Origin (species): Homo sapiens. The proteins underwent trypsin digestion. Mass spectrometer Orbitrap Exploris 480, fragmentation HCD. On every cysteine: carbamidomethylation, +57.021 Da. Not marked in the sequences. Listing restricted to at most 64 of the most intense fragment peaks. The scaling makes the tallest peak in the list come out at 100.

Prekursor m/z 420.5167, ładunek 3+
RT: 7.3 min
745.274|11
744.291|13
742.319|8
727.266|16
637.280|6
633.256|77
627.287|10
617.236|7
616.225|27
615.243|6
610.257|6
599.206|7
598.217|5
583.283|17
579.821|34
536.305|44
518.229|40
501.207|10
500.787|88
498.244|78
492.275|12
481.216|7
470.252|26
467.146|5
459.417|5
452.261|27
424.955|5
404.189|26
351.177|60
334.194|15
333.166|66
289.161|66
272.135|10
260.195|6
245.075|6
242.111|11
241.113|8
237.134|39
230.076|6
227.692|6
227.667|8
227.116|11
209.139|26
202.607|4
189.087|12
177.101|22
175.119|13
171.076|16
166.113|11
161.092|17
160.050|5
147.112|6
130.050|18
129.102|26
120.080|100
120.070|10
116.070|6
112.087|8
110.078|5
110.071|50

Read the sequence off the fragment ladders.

The precursor appears at m/z 420.5167 with charge 3+; its neutral mass is 1258.528 Da.

y series, read from the C-terminus, starting from water plus a proton (19.018):
y1 175.119: +156.101 = R
y2 289.161: +114.042 = N
y3 404.189: +115.028 = D
y4 518.229: +114.040 = N
y5 633.256: +115.027 = D
Remaining mass between the last y ion and MH+: 626.28 = residues not identified by this step

Stepping through the b ions from the N-terminus, beginning from a proton (1.007):
b2 237.134: +236.127 = perhaps H + V (order unknown)
b3 351.177: +114.043 = N
b4 498.244: +147.067 = F
b5 627.287: +129.043 = E
b6 742.319: +115.032 = D

What the steps support is <236.127>NFEDNDNR; they leave the rest open.

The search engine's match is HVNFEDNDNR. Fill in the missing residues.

HV weighs 236.127, for the gap of 236.127.
The whole peptide comes to 1258.533 Da, against 1258.528 measured.

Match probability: 0.99
Marked peaks: 175.12 -> y1 | 289.16 -> y2 | 404.19 -> y3 | 518.23 -> y4 | 633.26 -> y5 | 237.13 -> b2 | 351.18 -> b3 | 498.24 -> b4 | 627.29 -> b5 | 742.32 -> b6 | 272.14 -> y2-NH3 | 501.21 -> y4-NH3 | 615.24 -> y5-H2O | 616.23 -> y5-NH3 | 744.29 -> y6-H2O | 745.27 -> y6-NH3 | 333.17 -> b3-H2O | 481.22 -> b4-NH3 | 241.11 -> b4-NH3++ | 610.26 -> b5-NH3 | 209.14 -> a2 | 470.25 -> a4 | 230.08 -> int DN | 245.08 -> int ED | 110.07 -> imm(H) | 112.09 -> imm(R-NH3) | 120.08 -> imm(F)